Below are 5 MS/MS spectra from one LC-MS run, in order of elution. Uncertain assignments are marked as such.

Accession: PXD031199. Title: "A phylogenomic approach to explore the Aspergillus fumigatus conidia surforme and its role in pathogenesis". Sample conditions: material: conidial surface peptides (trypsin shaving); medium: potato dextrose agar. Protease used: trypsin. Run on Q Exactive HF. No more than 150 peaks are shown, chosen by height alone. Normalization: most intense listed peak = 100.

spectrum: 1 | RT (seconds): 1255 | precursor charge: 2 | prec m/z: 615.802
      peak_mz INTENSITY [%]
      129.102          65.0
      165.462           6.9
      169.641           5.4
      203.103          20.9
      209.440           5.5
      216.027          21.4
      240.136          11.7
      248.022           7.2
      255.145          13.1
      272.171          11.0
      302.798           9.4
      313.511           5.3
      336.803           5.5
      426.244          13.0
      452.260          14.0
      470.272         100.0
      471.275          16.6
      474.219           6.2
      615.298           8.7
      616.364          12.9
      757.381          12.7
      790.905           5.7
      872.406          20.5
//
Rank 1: TEKDATDPTPR
ID confidence: 90%
Fragment assignments: a2 203.103 | y2-NH3 255.145 | y2 272.171 | y4-H2O 452.260 | y4 470.272 | y4 isotope 471.275 | b4 474.219 | y7 757.381 | y8 872.406

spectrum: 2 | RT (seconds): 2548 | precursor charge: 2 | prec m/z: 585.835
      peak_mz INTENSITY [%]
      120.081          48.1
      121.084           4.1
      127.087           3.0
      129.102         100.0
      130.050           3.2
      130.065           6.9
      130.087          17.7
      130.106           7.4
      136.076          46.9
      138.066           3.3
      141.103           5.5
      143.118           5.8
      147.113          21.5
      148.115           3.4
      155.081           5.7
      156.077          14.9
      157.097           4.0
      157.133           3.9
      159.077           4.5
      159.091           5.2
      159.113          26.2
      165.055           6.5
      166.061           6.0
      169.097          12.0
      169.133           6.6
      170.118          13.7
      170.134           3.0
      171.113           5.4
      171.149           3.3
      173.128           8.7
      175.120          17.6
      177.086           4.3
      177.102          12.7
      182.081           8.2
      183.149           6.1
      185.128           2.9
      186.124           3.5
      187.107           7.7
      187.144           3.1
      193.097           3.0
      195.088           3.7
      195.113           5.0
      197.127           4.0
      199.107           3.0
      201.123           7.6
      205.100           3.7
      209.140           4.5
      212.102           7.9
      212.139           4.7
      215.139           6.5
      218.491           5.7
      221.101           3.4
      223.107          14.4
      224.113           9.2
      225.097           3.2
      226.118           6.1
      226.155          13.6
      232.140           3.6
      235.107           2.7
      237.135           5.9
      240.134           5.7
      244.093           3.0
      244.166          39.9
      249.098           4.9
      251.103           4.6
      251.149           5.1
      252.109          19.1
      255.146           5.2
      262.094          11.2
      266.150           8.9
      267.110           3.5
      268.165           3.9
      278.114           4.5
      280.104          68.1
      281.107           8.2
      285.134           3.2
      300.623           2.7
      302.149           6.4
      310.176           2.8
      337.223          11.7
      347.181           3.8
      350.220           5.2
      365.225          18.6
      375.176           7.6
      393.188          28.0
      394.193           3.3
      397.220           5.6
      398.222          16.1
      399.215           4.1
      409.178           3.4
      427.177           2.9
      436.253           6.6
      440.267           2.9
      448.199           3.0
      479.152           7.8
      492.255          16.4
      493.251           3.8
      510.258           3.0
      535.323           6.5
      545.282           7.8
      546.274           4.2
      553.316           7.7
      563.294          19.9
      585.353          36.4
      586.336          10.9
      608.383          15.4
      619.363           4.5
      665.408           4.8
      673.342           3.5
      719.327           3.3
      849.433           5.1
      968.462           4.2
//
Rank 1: (+27.99)-NHIVAPPAVPK
ID confidence: 80%
Close rivals: something else, 20%
Fragment assignments: y1-H2O 129.102 | y1-NH3 130.087 | y1 147.113 | y1 isotope 148.115 | y2-H2O 226.155 | y2 244.166 | a2 252.109 | b2-H2O 262.094 | internal APP 266.150 | internal VAP 268.165 | b2 280.104 | b2 isotope 281.107 | internal HIV 350.220 | b3-H2O 375.176 | b3 393.188 | b3 isotope 394.193 | b4 492.255 | b5-H2O 545.282 | b5 563.294 | y6 608.383

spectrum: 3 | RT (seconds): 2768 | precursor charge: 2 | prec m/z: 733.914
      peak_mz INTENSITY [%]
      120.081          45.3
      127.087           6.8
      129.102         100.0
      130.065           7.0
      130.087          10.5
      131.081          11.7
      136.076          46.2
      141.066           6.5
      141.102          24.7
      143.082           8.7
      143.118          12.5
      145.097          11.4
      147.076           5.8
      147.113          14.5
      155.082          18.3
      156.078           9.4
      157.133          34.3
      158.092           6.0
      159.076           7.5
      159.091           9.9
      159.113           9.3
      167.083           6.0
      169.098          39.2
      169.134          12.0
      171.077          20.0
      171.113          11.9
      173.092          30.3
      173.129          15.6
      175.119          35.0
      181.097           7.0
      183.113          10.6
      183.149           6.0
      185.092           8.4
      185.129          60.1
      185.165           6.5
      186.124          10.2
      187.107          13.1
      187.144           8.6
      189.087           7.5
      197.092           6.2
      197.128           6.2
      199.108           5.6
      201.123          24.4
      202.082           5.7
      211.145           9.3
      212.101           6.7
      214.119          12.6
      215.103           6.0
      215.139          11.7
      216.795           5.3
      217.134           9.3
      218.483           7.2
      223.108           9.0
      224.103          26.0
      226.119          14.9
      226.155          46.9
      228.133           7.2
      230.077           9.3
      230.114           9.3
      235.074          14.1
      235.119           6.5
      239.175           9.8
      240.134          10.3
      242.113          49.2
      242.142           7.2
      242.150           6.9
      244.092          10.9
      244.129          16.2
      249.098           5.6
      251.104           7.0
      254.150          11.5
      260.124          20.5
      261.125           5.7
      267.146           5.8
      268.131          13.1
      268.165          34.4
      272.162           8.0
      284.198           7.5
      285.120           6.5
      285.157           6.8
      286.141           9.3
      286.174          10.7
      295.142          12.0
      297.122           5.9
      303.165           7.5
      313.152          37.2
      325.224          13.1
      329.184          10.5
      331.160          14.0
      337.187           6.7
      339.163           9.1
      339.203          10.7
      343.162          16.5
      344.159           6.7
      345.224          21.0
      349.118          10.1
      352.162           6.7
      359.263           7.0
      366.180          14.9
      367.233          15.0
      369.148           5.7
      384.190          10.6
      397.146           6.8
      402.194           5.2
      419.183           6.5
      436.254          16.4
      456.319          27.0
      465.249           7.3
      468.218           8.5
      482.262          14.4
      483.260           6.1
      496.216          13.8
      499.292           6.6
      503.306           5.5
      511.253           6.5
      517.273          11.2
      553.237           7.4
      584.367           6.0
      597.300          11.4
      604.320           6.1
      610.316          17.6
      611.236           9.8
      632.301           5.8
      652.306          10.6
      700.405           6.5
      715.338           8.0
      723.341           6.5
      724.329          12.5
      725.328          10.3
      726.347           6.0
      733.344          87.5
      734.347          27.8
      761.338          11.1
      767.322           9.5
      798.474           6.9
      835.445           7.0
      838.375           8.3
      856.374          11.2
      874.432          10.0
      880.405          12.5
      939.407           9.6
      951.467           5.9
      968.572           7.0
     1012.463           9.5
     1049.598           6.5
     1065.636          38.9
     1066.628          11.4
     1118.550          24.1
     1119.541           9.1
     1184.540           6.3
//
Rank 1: ASTAAPAVVDQPKVL
ID confidence: 75%
Close rivals: something else, 25%
Fragment assignments: a2 131.081 | b2-H2O 141.066 | b2 159.076 | b3-H2O 242.113 | b3 260.124 | b3 isotope 261.125 | a4 303.165 | b4-H2O 313.152 | b4 331.160 | y3 359.263 | b5-H2O 384.190 | b5 402.194 | y4 456.319 | y5 584.367 | b13-NH3^2 610.316 | y7 798.474 | y9 968.572 | y10 1065.636

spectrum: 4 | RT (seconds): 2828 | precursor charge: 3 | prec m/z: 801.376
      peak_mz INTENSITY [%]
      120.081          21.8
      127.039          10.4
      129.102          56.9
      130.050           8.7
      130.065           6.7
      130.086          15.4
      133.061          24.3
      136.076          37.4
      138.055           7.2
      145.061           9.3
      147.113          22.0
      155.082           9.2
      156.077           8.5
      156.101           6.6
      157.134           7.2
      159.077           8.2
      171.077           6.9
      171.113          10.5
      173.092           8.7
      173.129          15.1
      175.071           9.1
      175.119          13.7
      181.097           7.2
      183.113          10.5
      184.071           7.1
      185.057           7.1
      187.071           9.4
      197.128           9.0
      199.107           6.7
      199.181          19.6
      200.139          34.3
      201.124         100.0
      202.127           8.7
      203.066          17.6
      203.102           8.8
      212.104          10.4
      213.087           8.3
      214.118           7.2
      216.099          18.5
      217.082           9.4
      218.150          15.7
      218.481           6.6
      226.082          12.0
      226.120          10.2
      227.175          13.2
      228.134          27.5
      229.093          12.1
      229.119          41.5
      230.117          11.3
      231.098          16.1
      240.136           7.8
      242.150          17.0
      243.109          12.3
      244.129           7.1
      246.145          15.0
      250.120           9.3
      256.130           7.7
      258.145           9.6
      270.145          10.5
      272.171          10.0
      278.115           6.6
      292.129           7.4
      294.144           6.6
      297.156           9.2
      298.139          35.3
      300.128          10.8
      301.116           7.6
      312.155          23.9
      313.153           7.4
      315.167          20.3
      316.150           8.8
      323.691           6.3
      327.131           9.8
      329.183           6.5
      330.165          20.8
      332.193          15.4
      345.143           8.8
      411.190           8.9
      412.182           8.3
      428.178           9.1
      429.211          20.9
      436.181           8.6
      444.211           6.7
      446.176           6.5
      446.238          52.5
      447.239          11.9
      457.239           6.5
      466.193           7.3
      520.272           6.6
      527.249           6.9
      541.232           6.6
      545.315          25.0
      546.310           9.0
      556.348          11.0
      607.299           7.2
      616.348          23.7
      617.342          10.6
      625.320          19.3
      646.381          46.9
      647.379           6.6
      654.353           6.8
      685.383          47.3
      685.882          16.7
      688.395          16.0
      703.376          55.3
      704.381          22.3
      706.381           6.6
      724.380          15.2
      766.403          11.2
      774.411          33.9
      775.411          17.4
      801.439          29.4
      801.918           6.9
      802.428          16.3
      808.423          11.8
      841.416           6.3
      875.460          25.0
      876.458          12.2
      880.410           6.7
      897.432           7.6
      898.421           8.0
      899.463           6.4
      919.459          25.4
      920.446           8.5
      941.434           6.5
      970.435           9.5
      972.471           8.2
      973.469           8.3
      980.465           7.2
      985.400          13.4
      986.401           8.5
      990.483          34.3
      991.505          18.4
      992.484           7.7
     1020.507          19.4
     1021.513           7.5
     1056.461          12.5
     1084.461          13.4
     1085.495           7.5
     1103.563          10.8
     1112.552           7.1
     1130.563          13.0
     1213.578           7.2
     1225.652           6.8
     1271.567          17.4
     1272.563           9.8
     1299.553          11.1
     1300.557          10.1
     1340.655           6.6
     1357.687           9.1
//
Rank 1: unassigned

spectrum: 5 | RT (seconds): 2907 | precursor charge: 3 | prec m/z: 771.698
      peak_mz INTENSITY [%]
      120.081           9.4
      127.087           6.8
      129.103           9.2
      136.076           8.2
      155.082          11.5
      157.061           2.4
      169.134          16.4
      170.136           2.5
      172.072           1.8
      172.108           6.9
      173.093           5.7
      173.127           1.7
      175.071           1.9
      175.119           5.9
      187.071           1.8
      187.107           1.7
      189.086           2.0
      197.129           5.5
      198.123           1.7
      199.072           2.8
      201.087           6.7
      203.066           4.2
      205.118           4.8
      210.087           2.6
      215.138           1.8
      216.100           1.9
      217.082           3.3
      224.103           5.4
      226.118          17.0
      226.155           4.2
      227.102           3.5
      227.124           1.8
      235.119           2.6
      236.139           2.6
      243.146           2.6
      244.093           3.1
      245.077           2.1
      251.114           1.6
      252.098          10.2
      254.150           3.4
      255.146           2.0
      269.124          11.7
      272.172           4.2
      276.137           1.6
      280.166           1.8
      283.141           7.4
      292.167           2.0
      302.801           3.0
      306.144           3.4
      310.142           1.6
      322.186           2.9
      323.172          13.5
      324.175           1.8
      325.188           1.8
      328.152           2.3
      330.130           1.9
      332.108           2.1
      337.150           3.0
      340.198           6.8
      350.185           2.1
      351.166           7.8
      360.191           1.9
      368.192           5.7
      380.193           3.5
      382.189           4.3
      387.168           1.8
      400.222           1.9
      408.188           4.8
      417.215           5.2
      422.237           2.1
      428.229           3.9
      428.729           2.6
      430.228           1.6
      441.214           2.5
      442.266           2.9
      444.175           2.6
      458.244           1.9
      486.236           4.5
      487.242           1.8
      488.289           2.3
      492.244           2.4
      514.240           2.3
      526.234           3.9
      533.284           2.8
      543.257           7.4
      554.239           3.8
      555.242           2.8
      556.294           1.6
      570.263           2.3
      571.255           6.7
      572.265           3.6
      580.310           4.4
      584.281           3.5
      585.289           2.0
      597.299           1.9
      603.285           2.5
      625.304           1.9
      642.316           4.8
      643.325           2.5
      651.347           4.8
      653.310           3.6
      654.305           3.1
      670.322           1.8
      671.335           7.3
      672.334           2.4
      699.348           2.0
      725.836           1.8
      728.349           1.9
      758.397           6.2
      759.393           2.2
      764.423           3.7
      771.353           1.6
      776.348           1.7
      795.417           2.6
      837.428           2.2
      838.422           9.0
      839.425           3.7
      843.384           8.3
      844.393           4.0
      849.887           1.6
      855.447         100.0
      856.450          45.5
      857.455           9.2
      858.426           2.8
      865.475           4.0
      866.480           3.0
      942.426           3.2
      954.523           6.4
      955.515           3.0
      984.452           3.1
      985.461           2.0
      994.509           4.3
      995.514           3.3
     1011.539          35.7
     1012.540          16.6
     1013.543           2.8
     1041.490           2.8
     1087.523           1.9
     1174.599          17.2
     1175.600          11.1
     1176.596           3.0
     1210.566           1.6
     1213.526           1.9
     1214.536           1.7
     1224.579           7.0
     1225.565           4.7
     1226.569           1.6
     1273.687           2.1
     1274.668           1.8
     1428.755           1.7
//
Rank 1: AEENKVGDPFHPETFQGPQVS
ID confidence: 80%
Close rivals: something else, 20%
Fragment assignments: F immonium 120.081 | a2 173.093 | y2-H2O 187.107 | b2 201.087 | y2 205.118 | b3 330.130 | y4 430.228 | b4 444.175 | y6-H2O 597.299 | b6 671.335 | b6 isotope 672.334 | b13^2 725.836 | b7 728.349 | b14^2 776.348 | b8 843.384 | b8 isotope 844.393 | b15^2 849.887 | b17^2 942.426 | b10 1087.523 | b11 1224.579